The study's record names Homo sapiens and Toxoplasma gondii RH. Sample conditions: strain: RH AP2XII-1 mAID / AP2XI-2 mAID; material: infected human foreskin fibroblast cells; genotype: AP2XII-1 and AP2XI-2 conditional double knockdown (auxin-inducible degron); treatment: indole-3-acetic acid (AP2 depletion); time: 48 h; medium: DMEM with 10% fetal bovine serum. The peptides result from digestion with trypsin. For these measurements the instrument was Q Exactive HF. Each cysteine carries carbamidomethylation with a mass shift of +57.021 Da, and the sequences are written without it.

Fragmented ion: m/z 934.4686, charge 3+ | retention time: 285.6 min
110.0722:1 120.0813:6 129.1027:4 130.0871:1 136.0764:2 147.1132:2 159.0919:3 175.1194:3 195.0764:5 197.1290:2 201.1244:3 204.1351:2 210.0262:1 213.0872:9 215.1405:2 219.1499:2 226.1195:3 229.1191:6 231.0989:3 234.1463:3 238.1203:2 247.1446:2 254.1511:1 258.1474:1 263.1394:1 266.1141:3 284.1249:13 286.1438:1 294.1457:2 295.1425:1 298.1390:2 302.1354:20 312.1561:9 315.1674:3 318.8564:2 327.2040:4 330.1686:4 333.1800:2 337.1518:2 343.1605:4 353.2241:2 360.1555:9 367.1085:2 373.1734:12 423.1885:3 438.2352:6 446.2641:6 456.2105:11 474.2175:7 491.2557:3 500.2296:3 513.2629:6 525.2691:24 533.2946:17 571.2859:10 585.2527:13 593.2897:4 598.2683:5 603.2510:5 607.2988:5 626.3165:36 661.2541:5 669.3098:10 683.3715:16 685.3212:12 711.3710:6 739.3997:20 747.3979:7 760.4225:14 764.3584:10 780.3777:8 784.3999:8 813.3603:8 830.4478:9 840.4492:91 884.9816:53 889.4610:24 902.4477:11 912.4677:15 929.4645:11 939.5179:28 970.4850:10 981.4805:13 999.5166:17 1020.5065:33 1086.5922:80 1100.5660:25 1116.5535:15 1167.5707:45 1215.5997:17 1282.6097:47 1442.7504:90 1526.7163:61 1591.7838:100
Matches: {"[Acetyl]-STAATESDLDPTKGEGLFVTLTSGFSK": "99%"}
PTMs: acetylation on the N-terminus
Theoretical neutral mass: 2800.3655 Da
Mass error: +6.6 ppm
Share of listed intensity explained: 46%
Bond coverage: 15 of 26
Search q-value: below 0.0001
Protein's organism: Toxoplasma gondii
Precursor neutral mass: 2800.384 Da
Order not shown by the fragments: S1-T2, E6-D10, P11-K13, G14-L17, G24-F25
Interpreted peaks:
ion	m/z
y8	840.45
y14	1442.75
y10	1086.59
y17^2+	884.98
y6	626.32
y9	939.52
y5	525.27
y7	739.40
b3	302.14
b19^2+	981.48
b6-18	585.25
b3-18	284.12
b4	373.17
b5-18	456.21
b2-18	213.09
b5	474.22
y4	438.24
Imm-F	120.08
int DL	229.12
int PTK	327.20
y1-18	129.10
y2	234.15
b2	231.10
int KGE	315.17
int VT	201.12
int TL	215.14
y1	147.11
int FV	247.14
int FV-28	219.15
int TL-18	197.13
y5^2+	263.14
y1-17	130.09